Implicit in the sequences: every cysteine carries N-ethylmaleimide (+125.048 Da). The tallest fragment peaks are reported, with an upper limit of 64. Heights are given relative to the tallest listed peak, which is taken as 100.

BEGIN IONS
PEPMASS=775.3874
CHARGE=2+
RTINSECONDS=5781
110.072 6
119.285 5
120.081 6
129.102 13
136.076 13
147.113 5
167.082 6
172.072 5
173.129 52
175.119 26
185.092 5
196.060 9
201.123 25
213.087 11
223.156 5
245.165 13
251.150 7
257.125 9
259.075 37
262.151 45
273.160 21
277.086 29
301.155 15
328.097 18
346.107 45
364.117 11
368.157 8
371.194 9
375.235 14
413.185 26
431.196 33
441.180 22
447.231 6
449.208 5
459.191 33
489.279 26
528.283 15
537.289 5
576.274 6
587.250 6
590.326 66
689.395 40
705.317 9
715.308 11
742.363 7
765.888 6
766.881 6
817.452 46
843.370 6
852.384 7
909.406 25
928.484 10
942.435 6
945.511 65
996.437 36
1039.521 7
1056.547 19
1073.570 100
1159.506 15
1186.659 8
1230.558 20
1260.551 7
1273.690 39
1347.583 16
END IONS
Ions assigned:
mz,ion
173.129,int(SI-CO)
175.119,y1
201.123,int(SI)
213.087,b2-CH4SO
257.125,int(QQ)
259.075,b2-H2O
262.151,y2
277.086,b2
346.107,b3-H2O
364.117,b3
375.235,y3
459.191,b4-H2O
489.279,y4
528.283,y9-H2O++
537.289,y9++
587.250,b5-H2O
590.326,y5
689.395,y6
715.308,b6-H2O
817.452,y7
843.370,b7-H2O
928.484,y8-NH3
942.435,b8-H2O
945.511,y8
1056.547,y9-NH3
1073.570,y9
1186.659,y10
1273.690,y11
Best candidate: EM[Oxidation]SIQQQVTNISR
Probability: 0.99
Theoretical neutral mass: 1548.7566 Da | Precursor mass error: +2.3 ppm | Matched intensity: 65% | Cleavages seen: 11 of 12 | From protein: Symplekin (Sym, Q8MSU4) | Location: 431-443 | Protein's organism: Drosophila melanogaster | Measured neutral mass: 1548.760 Da | Stretches of unproven order: E1-M2

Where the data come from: The biological material was derived from Drosophila melanogaster. Experimental condition: strain: S2R+; material: cells; genotype: control knockdown (lacZ dsRNA). Peptides were produced with trypsin as the protease. Spectra were acquired by HCD fragmentation; the instrument was Q Exactive Plus.